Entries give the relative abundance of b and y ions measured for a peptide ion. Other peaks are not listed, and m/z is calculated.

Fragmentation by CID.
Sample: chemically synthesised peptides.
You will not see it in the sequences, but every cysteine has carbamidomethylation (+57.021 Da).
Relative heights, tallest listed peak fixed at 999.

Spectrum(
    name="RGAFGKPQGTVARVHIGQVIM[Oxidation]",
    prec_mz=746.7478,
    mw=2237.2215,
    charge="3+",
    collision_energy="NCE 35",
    mzs=np.array([1396.77, 1339.75, 1326.74, 1238.70, 1170.64, 1139.64, 1099.60, 1068.60, 1041.57, 1037.10, 1000.53, 980.55, 931.02, 912.50, 899.48, 875.49, 866.99, 842.46, 838.48, 813.43, 811.45, 781.94, 762.92, 714.40, 713.41, 676.37, 670.38, 663.87, 619.86, 617.35, 585.82, 570.32, 563.29, 550.30, 506.26, 500.77, 489.26, 450.25, 432.24, 421.74, 407.22, 378.21, 357.71, 309.18, 285.17, 279.14, 245.13]),
    intensities=np.array([11, 3, 6, 13, 5, 37, 3, 19, 48, 570, 5, 999, 585, 41, 12, 33, 227, 24, 879, 58, 74, 738, 8, 154, 84, 147, 61, 137, 18, 136, 28, 8, 88, 86, 37, 11, 20, 4, 15, 2, 1, 27, 3, 3, 51, 121, 2]),
    ion=["y13", "y12", "b13", "y11", "b12", "y10", "b11", "y9", "y20^2", "b20^2", "b10", "b19^2", "b18^2", "y8", "b9", "y16^2", "b17^2", "b8", "b16^2", "y7", "y15^2", "b15^2", "y14^2", "b7", "b14^2", "y6", "y12^2", "b13^2", "y11^2", "b6", "b12^2", "y10^2", "y5", "b11^2", "y4", "b10^2", "b5", "b9^2", "b4", "b8^2", "y7^2", "y3", "b7^2", "b6^2", "b3", "y2", "b5^2"]
)

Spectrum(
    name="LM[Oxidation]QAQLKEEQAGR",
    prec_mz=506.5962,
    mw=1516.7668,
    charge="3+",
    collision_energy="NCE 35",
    mzs=np.array([1087.55, 1058.56, 958.50, 930.50, 829.46, 817.42, 702.85, 701.37, 689.32, 672.33, 643.82, 629.33, 608.31, 588.28, 565.30, 560.28, 544.28, 529.78, 479.75, 465.75, 460.22, 431.24, 415.23, 409.21, 389.19, 345.16, 303.18, 261.13, 232.14, 216.12, 175.12, 152.09]),
    intensities=np.array([2, 2, 1, 4, 4, 10, 262, 32, 66, 3, 5, 999, 14, 15, 199, 35, 27, 67, 52, 74, 17, 91, 7, 54, 29, 4, 30, 57, 10, 3, 5, 1]),
    ion=["b9", "y9", "b8", "y8", "b7", "y7", "y12^2", "b6", "y6", "b12^2", "b11^2", "y11^2", "b10^2", "b5", "y10^2", "y5", "b9^2", "y9^2", "b8^2", "y8^2", "b4", "y4", "b7^2", "y7^2", "b3", "y6^2", "y3", "b2", "y2", "y4^2", "y1", "y3^2"]
)

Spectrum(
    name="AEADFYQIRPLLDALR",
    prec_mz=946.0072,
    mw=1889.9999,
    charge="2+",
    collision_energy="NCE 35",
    mzs=np.array([1716.90, 1690.93, 1619.89, 1603.81, 1532.77, 1417.75, 1357.80, 1304.66, 1194.73, 1191.58, 1094.53, 1066.67, 953.59, 910.49, 858.95, 845.97, 825.34, 810.45, 802.41, 797.49, 752.94, 709.38, 700.44, 697.28, 679.40, 596.29, 587.35, 534.22, 533.84, 477.30, 474.27, 387.15, 359.24, 288.20]),
    intensities=np.array([53, 1, 1, 16, 313, 14, 1, 10, 3, 2, 57, 8, 2, 20, 4, 413, 10, 32, 14, 146, 999, 8, 15, 12, 18, 3, 11, 14, 14, 3, 15, 7, 163, 3]),
    ion=["b15", "y14", "y13", "b14", "b13", "b12", "y11", "b11", "y10", "b10", "b9", "y9", "y8", "y15^2", "b15^2", "y14^2", "b7", "y13^2", "b14^2", "y7", "y12^2", "b12^2", "y6", "b6", "y11^2", "b10^2", "y5", "b5", "y9^2", "y8^2", "y4", "b4", "y3", "y2"]
)

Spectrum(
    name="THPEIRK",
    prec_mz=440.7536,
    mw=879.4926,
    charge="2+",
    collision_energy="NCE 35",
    mzs=np.array([779.45, 734.39, 642.39, 578.29, 545.34, 465.21, 416.30, 390.23, 367.70, 336.17, 321.70, 303.21, 273.17, 239.11, 233.11, 147.11]),
    intensities=np.array([2, 9, 999, 2, 6, 17, 37, 22, 11, 7, 12, 3, 1, 514, 1, 3]),
    ion=["y6", "b6", "y5", "b5", "y4", "b4", "y3", "y6^2", "b6^2", "b3", "y5^2", "y2", "y4^2", "b2", "b4^2", "y1"]
)